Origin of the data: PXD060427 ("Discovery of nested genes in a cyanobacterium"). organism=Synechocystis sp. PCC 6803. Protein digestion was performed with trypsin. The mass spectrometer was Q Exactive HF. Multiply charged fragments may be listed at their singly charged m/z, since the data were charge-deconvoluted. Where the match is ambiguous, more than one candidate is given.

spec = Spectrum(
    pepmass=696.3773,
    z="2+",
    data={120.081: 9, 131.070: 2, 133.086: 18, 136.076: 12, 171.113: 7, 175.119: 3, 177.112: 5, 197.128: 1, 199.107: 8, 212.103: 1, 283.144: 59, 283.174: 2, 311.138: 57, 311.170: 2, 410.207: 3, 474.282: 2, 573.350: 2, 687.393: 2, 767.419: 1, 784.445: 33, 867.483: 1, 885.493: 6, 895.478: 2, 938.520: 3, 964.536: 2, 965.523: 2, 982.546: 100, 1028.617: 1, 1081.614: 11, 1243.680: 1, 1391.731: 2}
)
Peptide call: FYVPTPNVWLR
Match confidence: 99%
PTMs: none; Theoretical neutral mass: 1390.7398 Da; Precursor mass error: +0.2 ppm; Share of listed intensity explained: 90%; Bonds covered: 8 of 10; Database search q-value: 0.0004; Source protein: NAD(P)H-quinone oxidoreductase subunit O (ndhO, P74771); Species: Synechocystis sp.; Precursor neutral mass: 1390.740 Da; Stretches of unproven order: F1-Y2, W9-L10
Fragment assignments: y1 at 175.119; y3 at 474.282; y4 at 573.350; y5 at 687.393; y6 at 784.445; y7 at 885.493; y8 at 982.546; y9 at 1081.614; b2 at 311.138; b3 at 410.207; y6-17 at 767.419; y7-18 at 867.483; y8-18 at 964.536; y8-17 at 965.523; a2 at 283.144; int(PT-28) at 171.113; int(VP) at 197.128; int(PT) at 199.107; int(PN) at 212.103; int(PNV) at 311.170; imm F at 120.081; imm Y at 136.076